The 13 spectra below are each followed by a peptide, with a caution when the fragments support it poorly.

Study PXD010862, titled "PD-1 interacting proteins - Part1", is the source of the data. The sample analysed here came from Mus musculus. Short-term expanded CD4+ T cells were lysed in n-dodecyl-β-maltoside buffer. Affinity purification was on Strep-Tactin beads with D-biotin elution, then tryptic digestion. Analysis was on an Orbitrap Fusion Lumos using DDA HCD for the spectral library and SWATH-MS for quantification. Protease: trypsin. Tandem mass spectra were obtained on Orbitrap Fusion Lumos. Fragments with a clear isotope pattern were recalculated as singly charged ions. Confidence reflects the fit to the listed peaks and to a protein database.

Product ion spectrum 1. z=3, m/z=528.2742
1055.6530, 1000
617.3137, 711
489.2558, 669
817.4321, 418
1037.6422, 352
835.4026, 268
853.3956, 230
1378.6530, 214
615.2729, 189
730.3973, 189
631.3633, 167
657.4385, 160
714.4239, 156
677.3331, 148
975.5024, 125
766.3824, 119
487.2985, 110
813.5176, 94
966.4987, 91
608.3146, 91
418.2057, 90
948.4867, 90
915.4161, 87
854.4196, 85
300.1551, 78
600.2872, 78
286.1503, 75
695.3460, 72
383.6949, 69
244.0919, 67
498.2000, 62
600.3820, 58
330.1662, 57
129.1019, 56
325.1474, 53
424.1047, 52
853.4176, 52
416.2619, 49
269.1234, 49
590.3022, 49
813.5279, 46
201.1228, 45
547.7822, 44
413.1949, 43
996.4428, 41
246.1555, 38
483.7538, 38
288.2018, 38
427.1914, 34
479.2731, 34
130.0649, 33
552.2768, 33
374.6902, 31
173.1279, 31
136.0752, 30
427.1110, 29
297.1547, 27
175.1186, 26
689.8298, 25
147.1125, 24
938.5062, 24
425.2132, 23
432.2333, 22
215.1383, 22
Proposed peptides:
1. ERPPQSASLQGWAR (almost certain)
Mods: none
Formula: C68H107N23O21
Cleavages seen: 11 of 13
Annotation: 175.1186 [y1], 246.1555 [y2], 432.2333 [y3], 489.2558 [y4], 617.3137 [y5], 730.3973 [y6], 817.4321 [y7], 975.5024 [y9], 552.2768 [y10^2+], 286.1503 [b2], 608.3146 [b5], 695.3460 [b6], 766.3824 [b7], 383.6949 [b7^2+], 853.4176 [b8], 966.4987 [b9], 483.7538 [b9^2+], 547.7822 [b10^2+], 600.2872 [y5-NH3], 269.1234 [b2-NH3], 590.3022 [b5-H2O], 677.3331 [b6-H2O], 374.6902 [b7-H2O^2+], 835.4026 [b8-H2O], 418.2057 [b8-H2O^2+], 948.4867 [b9-H2O], 938.5062 [a9], 173.1279 [int(SL-CO)], 201.1228 [int(SL)], 479.2731 [int(RPPQ)]

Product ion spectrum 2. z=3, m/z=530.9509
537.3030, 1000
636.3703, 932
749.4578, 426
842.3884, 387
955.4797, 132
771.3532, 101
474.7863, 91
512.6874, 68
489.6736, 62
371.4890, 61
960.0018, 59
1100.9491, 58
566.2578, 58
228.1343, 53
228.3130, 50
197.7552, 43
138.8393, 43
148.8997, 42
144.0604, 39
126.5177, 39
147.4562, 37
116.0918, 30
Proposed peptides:
1. GGLEVADEALVGYVAK (highly likely)
Mods: none
Formula: C71H115N17O24
Cleavages seen: 5 of 15
Annotation: 537.3030 [y5], 636.3703 [y6], 749.4578 [y7], 228.1343 [b3], 771.3532 [b8], 842.3884 [b9], 955.4797 [b10]

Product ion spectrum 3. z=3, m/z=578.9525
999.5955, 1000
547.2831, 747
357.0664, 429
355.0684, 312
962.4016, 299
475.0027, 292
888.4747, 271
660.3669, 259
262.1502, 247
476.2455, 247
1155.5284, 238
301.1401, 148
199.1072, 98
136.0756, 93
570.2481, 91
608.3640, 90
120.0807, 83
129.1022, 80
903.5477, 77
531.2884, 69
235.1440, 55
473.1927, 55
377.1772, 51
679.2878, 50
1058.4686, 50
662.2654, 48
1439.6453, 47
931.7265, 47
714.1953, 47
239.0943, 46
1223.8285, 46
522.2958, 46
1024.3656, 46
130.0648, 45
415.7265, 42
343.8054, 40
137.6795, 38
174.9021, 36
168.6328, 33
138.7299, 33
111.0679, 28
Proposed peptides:
1. YVMGNNPADLLAVDSR (almost certain)
Mods: none
Formula: C74H119N21O25S
Cleavages seen: 8 of 15
Annotation: 262.1502 [y2], 377.1772 [y3], 476.2455 [y4], 547.2831 [y5], 660.3669 [y6], 888.4747 [y8], 679.2878 [b6], 962.4016 [b9], 662.2654 [b6-NH3], 1058.4686 [b10-NH3], 235.1440 [a2], 136.0756 [imm Y]

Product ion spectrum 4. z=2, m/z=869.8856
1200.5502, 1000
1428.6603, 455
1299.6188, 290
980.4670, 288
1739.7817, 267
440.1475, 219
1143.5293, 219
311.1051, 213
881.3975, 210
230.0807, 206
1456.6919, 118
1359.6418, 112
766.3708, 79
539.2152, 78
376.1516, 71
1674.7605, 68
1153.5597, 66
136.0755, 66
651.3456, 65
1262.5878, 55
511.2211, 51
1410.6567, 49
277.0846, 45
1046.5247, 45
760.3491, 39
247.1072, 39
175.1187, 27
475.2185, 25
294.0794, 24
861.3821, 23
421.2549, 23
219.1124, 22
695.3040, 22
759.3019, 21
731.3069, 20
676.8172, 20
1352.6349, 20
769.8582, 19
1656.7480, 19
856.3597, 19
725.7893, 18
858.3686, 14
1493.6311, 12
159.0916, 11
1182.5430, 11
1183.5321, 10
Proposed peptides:
1. YM[+15.9949]EVGYVDDTEFVR (almost certain)
Mods: oxidation on M2
Formula: C77H111N17O27S
Cleavages seen: 10 of 13
Annotation: 175.1187 [y1], 421.2549 [y3], 651.3456 [y5], 766.3708 [y6], 881.3975 [y7], 980.4670 [y8], 1143.5293 [y9], 1200.5502 [y10], 1299.6188 [y11], 1428.6603 [y12], 311.1051 [b2], 440.1475 [b3], 539.2152 [b4], 759.3019 [b6], 858.3686 [b7], 1182.5430 [y10-H2O], 1183.5321 [y10-NH3], 1410.6567 [y12-H2O], 247.1072 [b2-CH4SO], 376.1516 [b3-CH4SO], 475.2185 [b4-CH4SO], 695.3040 [b6-CH4SO], 511.2211 [a4], 731.3069 [a6], 277.0846 [int(M[+15.9949]E)], 136.0755 [imm Y]

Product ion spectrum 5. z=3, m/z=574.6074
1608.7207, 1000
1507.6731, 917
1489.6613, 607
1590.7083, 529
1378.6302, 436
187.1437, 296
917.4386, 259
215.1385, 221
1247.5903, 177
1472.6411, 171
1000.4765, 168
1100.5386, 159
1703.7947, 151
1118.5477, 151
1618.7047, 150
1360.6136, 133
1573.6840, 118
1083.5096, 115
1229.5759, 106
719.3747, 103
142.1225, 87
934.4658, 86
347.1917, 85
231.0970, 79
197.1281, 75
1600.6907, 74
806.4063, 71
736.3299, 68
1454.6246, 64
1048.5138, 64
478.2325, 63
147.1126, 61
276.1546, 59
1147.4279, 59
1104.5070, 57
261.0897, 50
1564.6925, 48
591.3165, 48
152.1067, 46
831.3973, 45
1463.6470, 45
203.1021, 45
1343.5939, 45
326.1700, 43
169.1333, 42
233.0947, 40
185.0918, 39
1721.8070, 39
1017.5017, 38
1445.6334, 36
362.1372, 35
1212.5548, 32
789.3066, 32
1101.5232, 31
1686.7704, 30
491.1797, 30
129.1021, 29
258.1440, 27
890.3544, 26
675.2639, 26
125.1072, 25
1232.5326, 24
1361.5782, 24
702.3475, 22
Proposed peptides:
1. LGC[+57.0215]C[+57.0215]VIDVDSDVLEK (highly likely)
Mods: carbamidomethylation on C3 and carbamidomethylation on C4
Formula: C71H120N18O27S2
Cleavages seen: 3 of 14
Annotation: 147.1126 [y1], 276.1546 [y2], 1608.7207 [y14], 129.1021 [y1-H2O], 258.1440 [y2-H2O], 1590.7083 [y14-H2O], 1721.8070 [precursor]

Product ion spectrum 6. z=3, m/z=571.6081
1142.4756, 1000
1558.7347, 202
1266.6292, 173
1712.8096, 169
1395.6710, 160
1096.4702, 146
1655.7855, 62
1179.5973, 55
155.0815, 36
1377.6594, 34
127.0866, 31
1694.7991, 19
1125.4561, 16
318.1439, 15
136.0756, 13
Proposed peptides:
1. GPYM[+15.9949]LSENWLFSPR (about even)
Annotation: 1395.6710 [y11], 1558.7347 [y12], 1655.7855 [y13], 155.0815 [b2], 318.1439 [b3], 1377.6594 [y11-H2O], 127.0866 [a2], 1712.8096 [precursor], 136.0756 [imm Y]

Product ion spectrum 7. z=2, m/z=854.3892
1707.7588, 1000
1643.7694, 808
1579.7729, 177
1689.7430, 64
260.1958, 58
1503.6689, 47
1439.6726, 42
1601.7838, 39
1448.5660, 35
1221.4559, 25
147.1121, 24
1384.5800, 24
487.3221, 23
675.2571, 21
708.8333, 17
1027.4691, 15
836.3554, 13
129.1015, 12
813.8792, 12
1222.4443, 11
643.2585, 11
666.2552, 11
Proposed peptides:
1. GFSGGM[+15.9949]KDM[+15.9949]YDQVLK (highly likely)
Mods: oxidation on M6 and oxidation on M9
Formula: C73H114N18O25S2
Cleavages seen: 7 of 14
Annotation: 147.1121 [y1], 260.1958 [y2], 487.3221 [y4], 1027.4691 [y8], 708.8333 [y12^2+], 1503.6689 [y13], 1221.4559 [b11], 675.2571 [b12^2+], 1448.5660 [b13], 129.1015 [y1-H2O], 1439.6726 [y13-CH4SO], 666.2552 [b12-H2O^2+], 1384.5800 [b13-CH4SO], 1707.7588 [precursor]

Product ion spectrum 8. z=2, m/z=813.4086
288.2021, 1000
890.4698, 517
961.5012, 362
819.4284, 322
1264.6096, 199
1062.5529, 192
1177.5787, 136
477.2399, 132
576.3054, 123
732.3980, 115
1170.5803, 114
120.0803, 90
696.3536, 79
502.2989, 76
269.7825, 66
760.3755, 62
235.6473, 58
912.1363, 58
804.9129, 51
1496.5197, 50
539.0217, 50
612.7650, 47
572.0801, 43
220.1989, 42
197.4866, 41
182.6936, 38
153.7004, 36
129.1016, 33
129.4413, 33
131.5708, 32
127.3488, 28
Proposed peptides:
1. LTFSDTAASGVVSQSR (almost certain)
Mods: none
Formula: C68H112N20O26
Cleavages seen: 9 of 15
Annotation: 477.2399 [y4], 576.3054 [y5], 732.3980 [y7], 819.4284 [y8], 890.4698 [y9], 961.5012 [y10], 1062.5529 [y11], 1177.5787 [y12], 1264.6096 [y13], 120.0803 [imm F]

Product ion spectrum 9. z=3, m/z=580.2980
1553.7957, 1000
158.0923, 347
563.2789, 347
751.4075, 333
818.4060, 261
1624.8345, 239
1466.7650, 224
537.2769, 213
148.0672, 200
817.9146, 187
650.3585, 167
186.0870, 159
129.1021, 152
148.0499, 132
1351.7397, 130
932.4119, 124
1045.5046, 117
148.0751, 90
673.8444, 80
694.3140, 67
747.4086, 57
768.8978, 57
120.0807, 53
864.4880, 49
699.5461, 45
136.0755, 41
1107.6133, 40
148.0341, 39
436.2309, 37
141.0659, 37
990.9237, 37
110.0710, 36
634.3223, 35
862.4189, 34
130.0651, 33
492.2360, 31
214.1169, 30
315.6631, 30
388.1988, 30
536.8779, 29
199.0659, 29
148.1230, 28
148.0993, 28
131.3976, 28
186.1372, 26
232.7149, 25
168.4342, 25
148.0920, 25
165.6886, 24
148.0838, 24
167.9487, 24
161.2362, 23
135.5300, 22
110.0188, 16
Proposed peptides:
1. NASDMIDKLTLTFNR (almost certain)
Mods: none
Formula: C74H123N21O25S
Cleavages seen: 10 of 14
Annotation: 436.2309 [y3], 537.2769 [y4], 650.3585 [y5], 751.4075 [y6], 864.4880 [y7], 1107.6133 [y9], 1351.7397 [y11], 1466.7650 [y12], 1553.7957 [y13], 1624.8345 [y14], 186.0870 [b2], 158.0923 [a2], 120.0807 [imm F]

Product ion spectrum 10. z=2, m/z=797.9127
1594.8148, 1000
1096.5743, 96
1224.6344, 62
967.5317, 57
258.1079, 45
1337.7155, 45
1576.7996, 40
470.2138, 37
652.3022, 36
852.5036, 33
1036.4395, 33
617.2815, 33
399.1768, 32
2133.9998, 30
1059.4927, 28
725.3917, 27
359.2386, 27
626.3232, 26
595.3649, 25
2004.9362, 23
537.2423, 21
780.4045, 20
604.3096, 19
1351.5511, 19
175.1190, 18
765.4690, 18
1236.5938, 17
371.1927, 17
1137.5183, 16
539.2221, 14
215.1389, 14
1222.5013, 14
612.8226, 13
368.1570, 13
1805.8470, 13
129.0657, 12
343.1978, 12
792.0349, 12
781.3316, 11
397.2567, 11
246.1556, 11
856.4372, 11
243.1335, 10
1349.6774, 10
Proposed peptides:
1. QEQETSYTILRAR (more likely than not)
Annotation: 175.1190 [y1], 246.1556 [y2], 1337.7155 [y11], 258.1079 [b2], 1349.6774 [b11], 368.1570 [b3-H2O], 1594.8148 [precursor]

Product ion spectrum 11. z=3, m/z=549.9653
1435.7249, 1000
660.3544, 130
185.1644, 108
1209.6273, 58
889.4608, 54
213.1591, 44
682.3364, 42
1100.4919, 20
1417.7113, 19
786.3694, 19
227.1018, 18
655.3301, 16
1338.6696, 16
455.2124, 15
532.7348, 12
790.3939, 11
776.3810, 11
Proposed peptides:
1. VLQAPPPDIGNGEGKR (less likely)
Annotation: 660.3544 [y6], 1435.7249 [y14], 213.1591 [b2], 1417.7113 [y14-H2O], 185.1644 [a2]

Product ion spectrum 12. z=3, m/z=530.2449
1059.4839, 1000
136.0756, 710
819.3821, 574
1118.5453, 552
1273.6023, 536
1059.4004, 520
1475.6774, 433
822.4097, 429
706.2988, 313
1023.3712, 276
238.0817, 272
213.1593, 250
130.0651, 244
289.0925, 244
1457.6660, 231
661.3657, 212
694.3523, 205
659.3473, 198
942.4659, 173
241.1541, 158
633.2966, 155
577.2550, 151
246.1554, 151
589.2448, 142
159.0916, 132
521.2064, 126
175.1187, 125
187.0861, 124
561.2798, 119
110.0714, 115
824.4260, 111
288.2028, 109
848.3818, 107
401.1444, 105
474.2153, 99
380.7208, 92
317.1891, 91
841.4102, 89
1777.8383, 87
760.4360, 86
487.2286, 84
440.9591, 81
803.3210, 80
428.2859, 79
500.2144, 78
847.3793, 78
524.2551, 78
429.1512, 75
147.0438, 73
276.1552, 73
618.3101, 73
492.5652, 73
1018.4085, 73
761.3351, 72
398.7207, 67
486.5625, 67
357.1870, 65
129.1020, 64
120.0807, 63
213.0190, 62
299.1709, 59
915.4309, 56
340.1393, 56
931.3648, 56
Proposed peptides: no peptide assigned

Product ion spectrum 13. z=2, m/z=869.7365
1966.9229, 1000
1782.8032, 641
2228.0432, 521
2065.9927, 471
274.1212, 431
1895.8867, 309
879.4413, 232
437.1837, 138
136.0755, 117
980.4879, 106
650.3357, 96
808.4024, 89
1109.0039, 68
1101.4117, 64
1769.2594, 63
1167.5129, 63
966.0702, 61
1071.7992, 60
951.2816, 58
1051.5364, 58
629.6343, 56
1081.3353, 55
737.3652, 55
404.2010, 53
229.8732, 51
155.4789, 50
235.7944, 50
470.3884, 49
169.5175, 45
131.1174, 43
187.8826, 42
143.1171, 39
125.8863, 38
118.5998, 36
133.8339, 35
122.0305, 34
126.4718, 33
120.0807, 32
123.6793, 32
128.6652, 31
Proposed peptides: unassigned